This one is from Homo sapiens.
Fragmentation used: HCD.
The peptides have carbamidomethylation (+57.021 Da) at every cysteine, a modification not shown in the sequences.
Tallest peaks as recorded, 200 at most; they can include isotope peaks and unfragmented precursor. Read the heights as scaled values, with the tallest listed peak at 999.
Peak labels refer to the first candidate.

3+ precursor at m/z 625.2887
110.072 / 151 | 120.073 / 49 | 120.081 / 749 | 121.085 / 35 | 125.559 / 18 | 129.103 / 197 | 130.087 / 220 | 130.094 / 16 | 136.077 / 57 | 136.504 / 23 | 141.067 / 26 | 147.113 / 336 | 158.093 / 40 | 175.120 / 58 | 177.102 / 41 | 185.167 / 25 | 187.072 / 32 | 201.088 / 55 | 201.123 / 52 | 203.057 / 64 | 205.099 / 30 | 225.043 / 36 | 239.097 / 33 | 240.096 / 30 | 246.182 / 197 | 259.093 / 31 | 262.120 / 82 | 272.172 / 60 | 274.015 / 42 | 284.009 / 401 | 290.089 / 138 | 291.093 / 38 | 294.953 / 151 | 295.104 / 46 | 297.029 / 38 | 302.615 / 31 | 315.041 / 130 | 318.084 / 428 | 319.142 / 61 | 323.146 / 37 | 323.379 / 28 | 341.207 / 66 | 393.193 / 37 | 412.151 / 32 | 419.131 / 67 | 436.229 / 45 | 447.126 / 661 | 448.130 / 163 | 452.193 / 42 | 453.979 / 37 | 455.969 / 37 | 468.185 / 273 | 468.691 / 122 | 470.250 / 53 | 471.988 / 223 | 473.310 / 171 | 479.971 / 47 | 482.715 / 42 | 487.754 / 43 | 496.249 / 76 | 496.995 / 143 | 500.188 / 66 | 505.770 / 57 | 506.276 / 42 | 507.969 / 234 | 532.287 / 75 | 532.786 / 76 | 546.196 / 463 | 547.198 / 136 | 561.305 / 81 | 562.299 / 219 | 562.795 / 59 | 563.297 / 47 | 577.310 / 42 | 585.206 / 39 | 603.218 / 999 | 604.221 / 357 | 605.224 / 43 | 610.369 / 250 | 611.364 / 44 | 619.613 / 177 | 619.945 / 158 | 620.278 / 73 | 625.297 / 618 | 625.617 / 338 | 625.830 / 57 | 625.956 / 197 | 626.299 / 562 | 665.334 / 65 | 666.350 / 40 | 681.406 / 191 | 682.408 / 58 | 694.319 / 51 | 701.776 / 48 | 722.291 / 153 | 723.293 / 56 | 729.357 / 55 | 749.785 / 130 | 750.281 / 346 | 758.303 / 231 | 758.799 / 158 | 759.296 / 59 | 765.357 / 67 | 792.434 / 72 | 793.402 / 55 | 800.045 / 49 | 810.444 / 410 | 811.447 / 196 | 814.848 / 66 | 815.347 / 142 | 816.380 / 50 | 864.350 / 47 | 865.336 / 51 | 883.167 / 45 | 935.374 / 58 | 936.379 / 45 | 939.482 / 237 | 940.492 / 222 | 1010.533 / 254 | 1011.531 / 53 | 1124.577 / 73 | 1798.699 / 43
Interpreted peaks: 147.113 [y1 +K] | 246.182 [y2 +V] | 473.310 [y4 +NI] | 610.369 [y5 +H] | 681.406 [y6 +A] | 341.207 [y6++] | 810.444 [y7 +E] | 939.482 [y8 +E] | 470.250 [y8++] | 1010.533 [y9 +A] | 505.770 [y9++] | 1124.577 [y10 +N] | 447.126 [b3 +[+42.0106]-CDE] | 546.196 [b4 +V] | 603.218 [b5 +G] | 750.281 [b6 +F] | 935.374 [b8 +NA] | 758.303 [b13++] | 814.848 [b14++ +I] | 129.103 [y1-H2O] | 130.087 [y1-NH3] | 792.434 [y7-H2O] | 585.206 [b5-H2O] | 749.785 [b13-NH3++] | 419.131 [a3] | 722.291 [a6] | 619.613 [precursor-NH3+++] | 177.102 [GF-CO internal] | 201.088 [AE internal] | 205.099 [GF internal] | 259.093 [EE internal] | 262.120 [FN internal] | 319.142 [GFN internal] | 323.146 [AHN internal] | 436.229 [AHNI internal] | 452.193 [EAHN internal] | 110.072 [imm. H] | 120.081 [imm. F] | 121.085 [imm. F isotope] | 448.130 [b3 isotope] | 506.276 [y9++ isotope] | 547.198 [b4 isotope] | 604.221 [b5 isotope] | 605.224 [b5 2nd isotope] | 619.945 [precursor-NH3+++ isotope] | 620.278 [precursor-NH3+++ 2nd isotope] | 682.408 [y6 isotope] | 723.293 [a6 isotope] | 758.799 [b13++ isotope] | 759.296 [b13++ 2nd isotope] | 811.447 [y7 isotope] | 936.379 [b8 isotope] | 940.492 [y8 isotope] | 1011.531 [y9 isotope]
Proposed sequence: [+42.0106]-CDEVGFNAEEAHNIVK - 99%
PTMs: acetylation on the N-terminus
Theoretical neutral mass: 1872.8312 Da
Precursor error: +7.0 ppm
Explained intensity: 58%
Residues the ladder does not order: C1-E3